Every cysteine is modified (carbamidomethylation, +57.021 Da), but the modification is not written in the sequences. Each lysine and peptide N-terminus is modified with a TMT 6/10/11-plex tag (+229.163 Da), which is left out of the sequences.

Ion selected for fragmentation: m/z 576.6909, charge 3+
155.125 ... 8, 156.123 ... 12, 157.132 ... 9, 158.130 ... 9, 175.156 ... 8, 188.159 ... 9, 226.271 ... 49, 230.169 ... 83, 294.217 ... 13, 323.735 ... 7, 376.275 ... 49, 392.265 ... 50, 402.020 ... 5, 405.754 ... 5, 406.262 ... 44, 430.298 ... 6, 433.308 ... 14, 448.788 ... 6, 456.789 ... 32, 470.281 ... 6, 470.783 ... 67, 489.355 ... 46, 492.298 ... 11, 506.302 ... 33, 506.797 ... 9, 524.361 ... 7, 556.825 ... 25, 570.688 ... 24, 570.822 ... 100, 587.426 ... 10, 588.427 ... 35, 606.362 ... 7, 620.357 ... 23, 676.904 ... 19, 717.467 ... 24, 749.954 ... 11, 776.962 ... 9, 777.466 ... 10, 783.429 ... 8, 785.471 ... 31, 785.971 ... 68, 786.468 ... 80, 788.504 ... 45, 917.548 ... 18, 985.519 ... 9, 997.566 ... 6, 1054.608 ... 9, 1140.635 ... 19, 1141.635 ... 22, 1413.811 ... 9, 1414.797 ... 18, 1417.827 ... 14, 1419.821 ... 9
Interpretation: KSHEAEVLK
Chance of being right: 0.99
Monoisotopic mass: 1727.0550 Da; Mass error: -2.4 ppm; Explained intensity: 54%; Bonds covered: 8 of 8; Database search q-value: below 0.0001; From protein: Stathmin (STMN1, P16949); Residues: 62-70; Species: Homo sapiens; Precursor neutral mass: 1727.051 Da; Residues whose order the peaks leave open: none
What each peak is: 230.169 (whole tag), 294.217 (b1²⁺), 376.275 (y1), 406.262 (b3²⁺), 470.783 (b4²⁺), 489.355 (y2), 506.302 (b5²⁺), 570.688 (prec-H2O³⁺), 570.822 (b6²⁺), 587.426 (b1), 588.427 (y3), 620.357 (b7²⁺), 676.904 (b8²⁺), 717.467 (y4), 788.504 (y5), 917.548 (y6), 1054.608 (y7), 1140.635 (b6), 1141.635 (y8)

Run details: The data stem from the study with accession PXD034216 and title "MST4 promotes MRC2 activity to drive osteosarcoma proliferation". Biological source: Homo sapiens. Sample details: strain: SaOS-2; material: osteosarcoma cells; tmt mix: MST4 overexpression and empty vector control, three replicates each. The digesting enzyme was trypsin. Precursors were fragmented using HCD; instrument: Orbitrap Fusion.